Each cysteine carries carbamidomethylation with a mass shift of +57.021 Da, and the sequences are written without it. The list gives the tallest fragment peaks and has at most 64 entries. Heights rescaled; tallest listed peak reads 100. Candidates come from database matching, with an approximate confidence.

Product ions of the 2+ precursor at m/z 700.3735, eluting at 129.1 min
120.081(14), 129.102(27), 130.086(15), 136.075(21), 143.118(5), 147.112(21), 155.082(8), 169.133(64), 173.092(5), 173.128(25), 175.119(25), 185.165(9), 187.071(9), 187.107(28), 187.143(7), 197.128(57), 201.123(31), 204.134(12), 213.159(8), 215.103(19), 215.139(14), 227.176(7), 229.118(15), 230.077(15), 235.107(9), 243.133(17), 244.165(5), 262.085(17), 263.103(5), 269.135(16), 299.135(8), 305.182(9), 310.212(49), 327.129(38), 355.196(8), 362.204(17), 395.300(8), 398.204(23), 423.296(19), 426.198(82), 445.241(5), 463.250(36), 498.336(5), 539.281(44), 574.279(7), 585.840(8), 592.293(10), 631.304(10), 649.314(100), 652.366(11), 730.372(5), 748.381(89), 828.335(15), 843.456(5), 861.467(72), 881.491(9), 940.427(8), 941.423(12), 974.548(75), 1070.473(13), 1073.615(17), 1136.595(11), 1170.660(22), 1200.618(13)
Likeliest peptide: [+43.0058]-GEPVLLVGETGTGK
P(correct): 99%
Alternatives: none close
Error: -2.2 ppm; Neutral mass: 1398.732 Da
Peak labels: {"y1-H2O": 129.102, "y1-NH3": 130.086, "y1": 147.112, "PV-CO internal": 169.133, "VL-CO internal": 185.165, "GE internal": 187.071, "y2-NH3": 187.107, "PV internal": 197.128, "y2": 204.134, "VL internal": 213.159, "LL internal": 227.176, "b2": 230.077, "a3": 299.135, "y3": 305.182, "PVL internal": 310.212, "b3": 327.129, "y4": 362.204, "a4": 398.204, "PVLL internal": 423.296, "b4": 426.198, "y5-H2O": 445.241, "y5": 463.250, "b5": 539.281, "y6-H2O": 574.279, "y12^2+": 585.840, "y6": 592.293, "y7-H2O": 631.304, "y7": 649.314, "b6": 652.366, "y8-H2O": 730.372, "y8": 748.381, "y9-H2O": 843.456, "y9": 861.467, "y10": 974.548, "y11": 1073.615, "y12": 1170.660}

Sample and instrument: In terms of species, the sample is from Homo sapiens. The sample: run type: fraction series; strain: HEK293; material: cells; dose: 250 µg peptide; fraction: 01. Proteins were digested with trypsin. Fragmentation technique: HCD.